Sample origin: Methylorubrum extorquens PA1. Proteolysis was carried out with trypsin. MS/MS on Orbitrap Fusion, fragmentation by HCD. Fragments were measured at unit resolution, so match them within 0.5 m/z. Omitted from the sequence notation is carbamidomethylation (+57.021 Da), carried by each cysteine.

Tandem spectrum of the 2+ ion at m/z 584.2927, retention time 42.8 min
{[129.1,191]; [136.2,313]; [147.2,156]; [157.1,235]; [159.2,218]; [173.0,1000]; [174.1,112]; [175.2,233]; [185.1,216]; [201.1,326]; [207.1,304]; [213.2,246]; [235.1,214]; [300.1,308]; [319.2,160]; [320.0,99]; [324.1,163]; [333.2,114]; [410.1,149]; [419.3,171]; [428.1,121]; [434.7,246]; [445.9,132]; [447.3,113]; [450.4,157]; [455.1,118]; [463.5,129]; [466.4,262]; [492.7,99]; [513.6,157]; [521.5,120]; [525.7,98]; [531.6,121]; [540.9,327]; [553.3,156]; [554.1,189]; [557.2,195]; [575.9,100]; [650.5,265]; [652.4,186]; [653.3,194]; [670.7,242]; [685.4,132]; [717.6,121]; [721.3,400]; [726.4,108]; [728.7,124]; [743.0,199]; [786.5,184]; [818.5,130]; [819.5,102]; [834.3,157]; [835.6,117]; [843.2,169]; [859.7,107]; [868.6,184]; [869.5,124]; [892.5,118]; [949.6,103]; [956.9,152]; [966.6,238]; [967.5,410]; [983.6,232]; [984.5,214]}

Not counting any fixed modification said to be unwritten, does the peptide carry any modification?
No, there is none to report.

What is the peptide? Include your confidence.
1) SPDFAEAFKR [0.99]

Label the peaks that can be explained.
157.1 = a2 or y1-H2O | 175.2 = y1 | 185.1 = b2 | 300.1 = b3 | 419.3 = a4 | 447.3 = b4 | 450.4 = y3 | 521.5 = y4 | 540.9 = y9²⁺ | 650.5 = y5 | 721.3 = y6 | 868.6 = y7 | 869.5 = y7 M+1 | 983.6 = y8

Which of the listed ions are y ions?
y1, y3, y4, y5, y6, y7, y8 and y9.